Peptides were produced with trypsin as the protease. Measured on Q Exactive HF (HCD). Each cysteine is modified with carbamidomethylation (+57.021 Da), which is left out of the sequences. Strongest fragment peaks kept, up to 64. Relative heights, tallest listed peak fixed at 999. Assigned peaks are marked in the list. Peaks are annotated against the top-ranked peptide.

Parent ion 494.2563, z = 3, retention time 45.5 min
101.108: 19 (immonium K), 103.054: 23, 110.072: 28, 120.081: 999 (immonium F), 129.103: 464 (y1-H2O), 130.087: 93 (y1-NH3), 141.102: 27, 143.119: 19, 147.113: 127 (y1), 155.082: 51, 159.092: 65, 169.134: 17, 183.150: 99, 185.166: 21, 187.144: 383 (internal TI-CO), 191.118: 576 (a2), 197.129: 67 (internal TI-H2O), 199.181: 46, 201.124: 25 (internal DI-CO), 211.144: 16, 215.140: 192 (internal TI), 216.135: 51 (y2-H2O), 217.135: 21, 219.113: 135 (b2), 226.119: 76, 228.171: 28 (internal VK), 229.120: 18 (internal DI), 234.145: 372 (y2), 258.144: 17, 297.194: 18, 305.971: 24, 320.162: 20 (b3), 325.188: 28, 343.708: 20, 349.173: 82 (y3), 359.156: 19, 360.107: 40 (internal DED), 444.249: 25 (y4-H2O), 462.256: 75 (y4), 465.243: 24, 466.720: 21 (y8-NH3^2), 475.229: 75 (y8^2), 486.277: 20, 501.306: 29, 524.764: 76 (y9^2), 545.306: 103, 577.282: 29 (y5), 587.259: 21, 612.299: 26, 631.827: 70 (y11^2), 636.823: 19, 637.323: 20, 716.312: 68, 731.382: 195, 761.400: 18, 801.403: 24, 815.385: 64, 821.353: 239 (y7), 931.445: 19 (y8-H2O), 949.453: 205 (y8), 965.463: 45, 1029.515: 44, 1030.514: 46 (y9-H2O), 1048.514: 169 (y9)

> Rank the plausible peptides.
AFTIVKDEDIDSK
Conf.: near certain

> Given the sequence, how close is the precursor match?
m/z calculated: 494.2558. Resulting error: +0.9 ppm.

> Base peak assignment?
m/z 120.081 is due to immonium F, that is, the immonium ion of phenylalanine.

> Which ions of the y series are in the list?
y1, y2, y3, y4, y5, y7, y8, y9 and y11.